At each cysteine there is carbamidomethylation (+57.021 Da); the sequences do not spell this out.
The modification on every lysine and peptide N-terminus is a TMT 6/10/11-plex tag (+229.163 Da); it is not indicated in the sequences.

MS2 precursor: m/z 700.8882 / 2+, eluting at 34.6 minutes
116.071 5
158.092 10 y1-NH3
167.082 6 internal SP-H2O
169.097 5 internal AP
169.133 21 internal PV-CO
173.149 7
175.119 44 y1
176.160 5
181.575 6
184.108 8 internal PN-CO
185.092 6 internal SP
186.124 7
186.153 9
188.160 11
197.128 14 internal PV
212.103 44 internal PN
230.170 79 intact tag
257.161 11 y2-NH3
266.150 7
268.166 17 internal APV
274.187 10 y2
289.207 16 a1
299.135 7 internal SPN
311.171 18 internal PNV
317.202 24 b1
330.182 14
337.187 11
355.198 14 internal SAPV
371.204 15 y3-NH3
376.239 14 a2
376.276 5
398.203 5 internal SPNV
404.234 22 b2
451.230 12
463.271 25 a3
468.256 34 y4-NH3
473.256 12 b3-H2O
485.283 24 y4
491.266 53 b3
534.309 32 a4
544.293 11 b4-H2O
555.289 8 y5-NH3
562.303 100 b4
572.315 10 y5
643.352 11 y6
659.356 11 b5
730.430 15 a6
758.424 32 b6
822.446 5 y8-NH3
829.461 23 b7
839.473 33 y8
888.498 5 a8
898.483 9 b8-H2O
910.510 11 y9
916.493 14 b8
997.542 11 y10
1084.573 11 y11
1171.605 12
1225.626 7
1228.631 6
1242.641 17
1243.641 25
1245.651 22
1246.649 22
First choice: SSSAPVASPNVR [99%]
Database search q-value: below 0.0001 | Residues whose order the peaks leave open: P9-N10

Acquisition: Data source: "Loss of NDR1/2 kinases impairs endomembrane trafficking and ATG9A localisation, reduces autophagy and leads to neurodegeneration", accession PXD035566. Sample species: Mus musculus. Recorded for this sample: strain: C57BL/6J background; material: hippocampus; time: postnatal day 20; extract: total proteome (phospho-enrichment flow-through), high-pH reversed-phase fraction; tmt mix: 5 control and 5 Ndr1/2 double knockout hippocampi; fraction: high-pH fraction 4. The protease used was trypsin. Acquisition: HCD on Orbitrap Eclipse.